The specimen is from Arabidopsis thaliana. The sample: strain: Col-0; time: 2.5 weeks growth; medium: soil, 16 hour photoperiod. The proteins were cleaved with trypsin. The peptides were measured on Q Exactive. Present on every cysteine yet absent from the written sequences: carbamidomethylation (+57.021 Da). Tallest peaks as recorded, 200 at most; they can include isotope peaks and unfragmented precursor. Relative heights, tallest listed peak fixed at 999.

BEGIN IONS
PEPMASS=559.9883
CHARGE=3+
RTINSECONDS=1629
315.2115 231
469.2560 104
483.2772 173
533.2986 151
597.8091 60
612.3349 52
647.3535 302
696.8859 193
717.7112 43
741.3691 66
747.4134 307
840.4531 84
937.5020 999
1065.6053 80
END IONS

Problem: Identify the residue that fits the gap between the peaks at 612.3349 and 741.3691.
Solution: Measured gap 129.0342 versus residue mass 129.0426: a match to glutamate (E).

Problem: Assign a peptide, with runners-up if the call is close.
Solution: ALTVVEKPVEEPAPAK [very strong]

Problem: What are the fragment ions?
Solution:
- y6, 612.33
- y7 +E, 741.37
- y8 +V, 840.45
- y9 +P, 937.50
- y9²⁺, 469.26
- y10 +K, 1065.61
- y10²⁺, 533.30
- y12²⁺ +VE, 647.35
- y13²⁺ +V, 696.89
- y14²⁺ +T, 747.41

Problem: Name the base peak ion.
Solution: m/z 937.5020 is identified as y9, representing the last 9 residues (PVEEPAPAK), charge 1+.

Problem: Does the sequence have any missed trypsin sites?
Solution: None present.